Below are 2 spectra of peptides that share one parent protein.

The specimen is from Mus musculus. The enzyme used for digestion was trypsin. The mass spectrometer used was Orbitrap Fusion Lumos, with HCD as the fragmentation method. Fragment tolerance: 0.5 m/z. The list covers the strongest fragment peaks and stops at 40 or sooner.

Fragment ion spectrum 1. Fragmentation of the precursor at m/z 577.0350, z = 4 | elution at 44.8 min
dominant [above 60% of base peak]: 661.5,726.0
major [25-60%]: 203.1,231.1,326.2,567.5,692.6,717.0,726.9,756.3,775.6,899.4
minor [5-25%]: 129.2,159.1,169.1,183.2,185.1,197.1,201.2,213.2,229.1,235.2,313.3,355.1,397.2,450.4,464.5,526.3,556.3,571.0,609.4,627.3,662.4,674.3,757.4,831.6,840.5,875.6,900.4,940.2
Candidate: TEPVEAEVESTPHPQPLSTEK
Posterior probability: 99%
Ions assigned:
129.2,y1-H2O
203.1,a2
213.2,b2-H2O
231.1,b2
450.4,y8++
556.3,b5
567.5,y10++
627.3,b6
661.5,y12++
674.3,y6
692.6,y19+++
717.0,y13-H2O++
726.0,y13++
756.3,b7
775.6,y14++
875.6,y16++
899.4,y8
900.4,y8 isotope
940.2,y17++

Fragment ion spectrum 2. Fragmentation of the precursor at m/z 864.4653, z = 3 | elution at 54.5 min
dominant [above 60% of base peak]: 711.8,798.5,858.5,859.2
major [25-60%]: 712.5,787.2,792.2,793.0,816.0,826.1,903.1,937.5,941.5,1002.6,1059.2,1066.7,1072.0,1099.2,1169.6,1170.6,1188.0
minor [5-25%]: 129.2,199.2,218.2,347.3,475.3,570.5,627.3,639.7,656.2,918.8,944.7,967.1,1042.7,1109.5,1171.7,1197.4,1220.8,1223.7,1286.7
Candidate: RIVITGDADIDHDQALAQAIKEAK
Posterior probability: 99%
Ions assigned:
129.2,a1 or y1-H2O
218.2,y2
347.3,y3
475.3,y4
711.8,y13++ or b13++
792.2,b22+++
816.0,b23+++
826.1,y15++
858.5,y8
903.1,b17++
918.8,y17++
941.5,b9
967.1,b18++
1002.6,b19++
1042.7,y10
1059.2,b20++
1169.6,b11
1170.6,y11
1171.7,y11 isotope
1188.0,b22++

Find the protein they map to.
Band 4.1-like protein 3 (Epb41l3, Q9WV92).

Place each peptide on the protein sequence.
TEPVEAEVESTPHPQPLSTEK (669-689), RIVITGDADIDHDQALAQAIKEAK (880-903).

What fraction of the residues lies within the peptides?
Residue count: 45 covered of 929 total (5%).